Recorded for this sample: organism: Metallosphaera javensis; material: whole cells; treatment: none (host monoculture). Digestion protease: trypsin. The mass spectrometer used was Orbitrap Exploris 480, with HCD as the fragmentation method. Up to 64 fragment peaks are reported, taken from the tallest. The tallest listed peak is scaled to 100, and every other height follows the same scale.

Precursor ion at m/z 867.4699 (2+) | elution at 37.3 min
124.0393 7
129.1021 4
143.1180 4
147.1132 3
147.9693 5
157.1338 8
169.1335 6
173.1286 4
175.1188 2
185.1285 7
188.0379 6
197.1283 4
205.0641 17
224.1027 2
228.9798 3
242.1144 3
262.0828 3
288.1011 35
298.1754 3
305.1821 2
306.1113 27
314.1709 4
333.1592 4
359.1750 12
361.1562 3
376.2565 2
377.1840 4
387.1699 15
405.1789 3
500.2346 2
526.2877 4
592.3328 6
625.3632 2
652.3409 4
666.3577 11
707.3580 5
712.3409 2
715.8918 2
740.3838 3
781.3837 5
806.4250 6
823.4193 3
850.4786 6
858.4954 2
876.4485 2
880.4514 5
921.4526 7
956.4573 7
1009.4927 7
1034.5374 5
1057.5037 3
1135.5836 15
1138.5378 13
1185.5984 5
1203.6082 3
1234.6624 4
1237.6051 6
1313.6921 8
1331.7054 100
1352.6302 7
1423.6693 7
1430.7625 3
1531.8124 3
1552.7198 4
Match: LKENYVEPTLIEASK
Confidence: 60%
Neutral mass: 1732.925 Da
Labelled peaks:
124.0393 7 n/a
129.1021 4 y1-H2O
143.1180 4 n/a
147.1132 3 y1
147.9693 5 n/a
157.1338 8 n/a
169.1335 6 n/a
173.1286 4 n/a
175.1188 2 n/a
185.1285 7 n/a
188.0379 6 n/a
197.1283 4 n/a
205.0641 17 n/a
224.1027 2 n/a
228.9798 3 n/a
242.1144 3 n/a
262.0828 3 n/a
288.1011 35 n/a
298.1754 3 n/a
305.1821 2 y3
306.1113 27 n/a
314.1709 4 n/a
333.1592 4 n/a
359.1750 12 n/a
361.1562 3 n/a
376.2565 2 n/a
377.1840 4 n/a
387.1699 15 n/a
405.1789 3 n/a
500.2346 2 n/a
526.2877 4 n/a
592.3328 6 n/a
625.3632 2 n/a
652.3409 4 n/a
666.3577 11 n/a
707.3580 5 n/a
712.3409 2 n/a
715.8918 2 n/a
740.3838 3 n/a
781.3837 5 n/a
806.4250 6 n/a
823.4193 3 n/a
850.4786 6 n/a
858.4954 2 y8
876.4485 2 b7
880.4514 5 n/a
921.4526 7 n/a
956.4573 7 b8-NH3
1009.4927 7 n/a
1034.5374 5 n/a
1057.5037 3 b9-NH3
1135.5836 15 n/a
1138.5378 13 n/a
1185.5984 5 n/a
1203.6082 3 n/a
1234.6624 4 n/a
1237.6051 6 n/a
1313.6921 8 n/a
1331.7054 100 n/a
1352.6302 7 n/a
1423.6693 7 n/a
1430.7625 3 n/a
1531.8124 3 n/a
1552.7198 4 n/a
Another precursor seems to contribute: GM(ox)TVPVTLDVDTDTKK [z=2] - b2 205.0641, b3 306.1113, y3 376.2565, b4 405.1789, y5 592.3328, y6 707.3580, y7 806.4250, y8 921.4526, y9 1034.5374, y10 1135.5836, y12 1331.7054, y14 1531.8124